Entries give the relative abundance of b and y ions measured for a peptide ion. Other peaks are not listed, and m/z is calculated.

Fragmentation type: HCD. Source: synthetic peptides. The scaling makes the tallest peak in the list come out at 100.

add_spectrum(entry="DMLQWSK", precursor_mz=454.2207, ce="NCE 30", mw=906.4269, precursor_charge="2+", peaks={661.3668: (100, "y5"), 420.2242: (50, "y3"), 247.0747: (39, "b2"), 548.2827: (31, "y4"), 234.1448: (23, "y2"), 147.1128: (10, "y1"), 331.1870: (5, "y5^2"), 360.1588: (5, "b3")})

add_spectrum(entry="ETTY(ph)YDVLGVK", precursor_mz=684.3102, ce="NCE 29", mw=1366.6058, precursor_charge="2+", peaks={793.4454: (100, "y7"), 569.2650: (86, "y9^2"), 1036.4751: (59, "y8"), 303.2027: (49, "y3"), 630.3821: (44, "y6"), 1137.5228: (42, "y9"), 416.2867: (41, "y4"), 147.1128: (31, "y1"), 515.3552: (22, "y5"), 619.7889: (12, "y10^2"), 231.0975: (10, "b2"), 1221.5076: (10, "b10"), 246.1812: (9, "y2")})

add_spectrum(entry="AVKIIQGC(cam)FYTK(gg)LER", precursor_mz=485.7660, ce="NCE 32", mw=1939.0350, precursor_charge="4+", peaks={760.4312: (100, "y5"), 417.2456: (67, "y3"), 923.4945: (60, "y6"), 659.3835: (56, "y4"), 412.2918: (46, "b4"), 304.1616: (35, "y2"), 175.1190: (29, "y1"), 1070.5629: (25, "y7"), 525.3759: (18, "b5"), 171.1128: (16, "b2"), 380.7192: (13, "y5^2"), 462.2509: (13, "y6^2"), 299.2078: (9, "b3"), 330.1954: (7, "y4^2"), 1287.6150: (7, "y9"), 644.3112: (6, "y9^2"), 355.7316: (5, "b7^2"), 535.7851: (5, "y7^2"), 615.8004: (5, "y8^2"), 764.8824: (5, "y11^2"), 590.6504: (4, "y13^3"), 653.4344: (4, "b6"), 870.4866: (4, "b8"), 1017.5550: (4, "b9"), 1230.5936: (4, "y8"), 710.4559: (3, "b7"), 263.1916: (2, "b5^2")})

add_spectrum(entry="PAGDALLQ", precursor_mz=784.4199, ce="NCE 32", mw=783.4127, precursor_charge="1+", peaks={341.1456: (100, "b4"), 525.2667: (96, "b6"), 412.1827: (74, "b5"), 638.3508: (35, "b7"), 147.0764: (15, "y1"), 226.1186: (14, "b3"), 260.1605: (12, "y2"), 169.0972: (11, "b2")})

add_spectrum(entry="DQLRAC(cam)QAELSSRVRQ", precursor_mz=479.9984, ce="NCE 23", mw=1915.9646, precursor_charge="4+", peaks={558.6337: (100, "y14^3"), 523.2911: (28, "y9^2"), 520.9390: (22, "y13^3"), 244.0928: (19, "b2"), 487.7725: (18, "y8^2"), 587.3204: (12, "y10^2"), 423.2512: (8, "y7^2"), 147.0764: (6, "y1"), 436.7058: (4, "b7^2"), 472.2244: (3, "b8^2"), 257.1426: (2, "b4^2"), 366.7092: (2, "y6^2"), 372.6765: (2, "b6^2"), 445.2262: (2, "y11^3"), 584.3151: (2, "b5"), 601.3198: (2, "y15^3"), 667.3357: (2, "y11^2"), 744.3458: (2, "b6"), 357.1768: (1, "b3"), 702.8542: (1, "y12^2")})

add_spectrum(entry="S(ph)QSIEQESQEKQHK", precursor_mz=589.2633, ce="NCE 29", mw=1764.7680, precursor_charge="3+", peaks={735.8628: (100, "y12^2"), 635.8047: (74, "y10^2"), 692.3468: (69, "y11^2"), 442.7329: (25, "y7^2"), 571.2834: (23, "y9^2"), 147.1128: (14, "y1"), 884.4584: (12, "y7"), 669.3679: (10, "y5"), 296.0642: (9, "b2"), 507.2542: (9, "y8^2"), 540.3253: (8, "y4"), 284.1717: (6, "y2"), 797.4265: (6, "y6"), 1013.5010: (5, "y8"), 270.6663: (4, "y4^2"), 383.0963: (4, "b3"), 335.1876: (3, "y5^2"), 412.2303: (3, "y3"), 399.2169: (2, "y6^2")})

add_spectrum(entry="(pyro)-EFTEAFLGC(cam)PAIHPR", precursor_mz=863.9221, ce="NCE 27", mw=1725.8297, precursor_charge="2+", peaks={907.4567: (100, "y8"), 560.2351: (92, "b5"), 690.4045: (59, "y6"), 272.1717: (55, "y2"), 409.2306: (50, "y3"), 707.3035: (50, "b6"), 1020.5408: (47, "y9"), 489.1980: (36, "b4"), 1167.6091: (28, "y10"), 850.4352: (21, "y7"), 820.3876: (18, "b7"), 360.1554: (16, "b3"), 584.3082: (12, "y10^2"), 619.8268: (11, "y11^2"), 1455.6726: (11, "b13"), 1238.6462: (9, "y11"), 877.4091: (8, "b8"), 510.7740: (6, "y9^2"), 522.3147: (6, "y4"), 684.3481: (5, "y12^2"), 175.1190: (4, "y1"), 593.3518: (3, "y5"), 734.8719: (3, "y13^2"), 1037.4397: (3, "b9"), 425.7213: (2, "y7^2"), 454.2320: (2, "y8^2"), 1367.6888: (2, "y12"), 259.1077: (1, "b2")})

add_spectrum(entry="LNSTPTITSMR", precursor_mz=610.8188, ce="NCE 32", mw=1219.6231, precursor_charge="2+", peaks={805.4236: (100, "y7"), 993.5034: (34, "y9"), 228.1343: (23, "b2"), 403.2155: (13, "y7^2"), 494.2391: (10, "y4"), 906.4713: (10, "y8"), 708.3709: (8, "y6"), 607.3232: (6, "y5"), 315.1663: (5, "b3"), 175.1190: (4, "y1"), 1107.5463: (4, "y10"), 393.1915: (3, "y3"), 306.1594: (2, "y2"), 416.2140: (1, "b4"), 453.7393: (1, "y8^2")})

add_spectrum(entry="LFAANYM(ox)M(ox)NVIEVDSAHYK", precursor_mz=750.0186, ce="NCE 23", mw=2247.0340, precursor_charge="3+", peaks={994.4481: (100, "y17^2"), 1061.5262: (54, "y9"), 261.1598: (53, "b2"), 948.4421: (49, "y8"), 958.9295: (49, "y16^2"), 923.4109: (47, "y15^2"), 332.1969: (31, "b3"), 784.8578: (29, "y13^2"), 819.3995: (29, "y7"), 720.3311: (23, "y6"), 866.3895: (20, "y14^2"), 1187.5223: (17, "b10"), 531.2667: (16, "y9^2"), 403.2340: (13, "b4"), 605.3042: (12, "y5"), 1067.9823: (8, "y18^2"), 1088.4540: (7, "b9"), 310.1761: (4, "y2"), 474.7247: (4, "y8^2"), 518.2722: (4, "y4"), 711.3401: (4, "y12^2"), 517.2769: (3, "b5"), 680.3402: (3, "b6"), 969.9399: (3, "b17^2"), 147.1128: (2, "y1"), 1160.5946: (2, "y10")})

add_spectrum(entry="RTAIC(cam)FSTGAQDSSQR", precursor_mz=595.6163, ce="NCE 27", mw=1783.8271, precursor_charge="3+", peaks={592.2686: (100, "y5"), 602.3079: (83, "b5"), 720.3271: (81, "y6"), 848.3857: (79, "y8"), 749.3763: (66, "b6"), 442.2773: (46, "b4"), 477.2416: (43, "y4"), 791.3642: (39, "y7"), 949.4333: (38, "y9"), 836.4083: (29, "b7"), 994.4775: (28, "b9"), 301.6576: (23, "b5^2"), 475.2203: (23, "y9^2"), 1036.4653: (19, "y10"), 418.7078: (18, "b7^2"), 937.4560: (18, "b8"), 390.2096: (15, "y3"), 1065.5146: (15, "b10"), 360.6672: (14, "y6^2"), 175.1190: (13, "y1"), 375.1918: (9, "b6^2"), 303.1775: (7, "y2"), 396.1858: (7, "y7^2"), 533.2609: (7, "b10^2"), 329.1932: (6, "b3"), 424.6965: (6, "y8^2"), 497.7424: (6, "b9^2"), 1183.5338: (5, "y11"), 597.2902: (4, "b11^2"), 764.3464: (4, "y14^2"), 518.7363: (3, "y10^2"), 296.6379: (2, "y5^2"), 654.8037: (2, "b12^2"), 698.3197: (2, "b13^2")})

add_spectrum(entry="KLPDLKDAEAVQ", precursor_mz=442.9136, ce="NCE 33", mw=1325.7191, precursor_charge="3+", peaks={147.0764: (100, "y1"), 242.1863: (19, "b2"), 454.2660: (7, "b4"), 246.1448: (5, "y2"), 541.2980: (4, "b10^2"), 505.7795: (3, "b9^2"), 567.3501: (3, "b5"), 441.2582: (2, "b8^2"), 695.4450: (2, "b6"), 1081.5887: (2, "b10"), 405.7396: (1, "b7^2"), 881.5091: (1, "b8")})

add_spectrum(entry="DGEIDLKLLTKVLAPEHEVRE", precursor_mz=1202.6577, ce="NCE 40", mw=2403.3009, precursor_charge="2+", peaks={302.0983: (100, "b3"), 530.2093: (52, "b5"), 895.4268: (37, "y7"), 669.3315: (33, "y5"), 415.1823: (29, "b4"), 966.4639: (29, "y8"), 403.2299: (25, "y3"), 884.4724: (25, "b8"), 1079.5480: (25, "y9"), 1178.6165: (23, "y10"), 173.0557: (20, "b2"), 1306.7114: (14, "y11"), 1407.7590: (13, "y12"), 643.2933: (12, "b6"), 304.1616: (6, "y2"), 532.2725: (6, "y4"), 997.5565: (6, "b9"), 1520.8431: (6, "y13"), 771.3883: (5, "b7"), 148.0604: (3, "y1")})

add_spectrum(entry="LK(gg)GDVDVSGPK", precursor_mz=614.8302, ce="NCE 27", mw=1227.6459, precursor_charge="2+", peaks={873.4312: (100, "y9"), 558.2882: (40, "y10^2"), 356.2292: (14, "b2"), 487.2875: (5, "y5"), 701.3828: (5, "y7"), 816.4098: (5, "y8"), 388.2191: (4, "y4"), 602.3144: (4, "y6"), 1115.5691: (4, "y10"), 301.1870: (3, "y3"), 244.1656: (2, "y2"), 413.2507: (2, "b3"), 528.2776: (2, "b4"), 742.3730: (2, "b6"), 627.3461: (1, "b5"), 841.4414: (1, "b7"), 928.4734: (1, "b8"), 985.4949: (1, "b9")})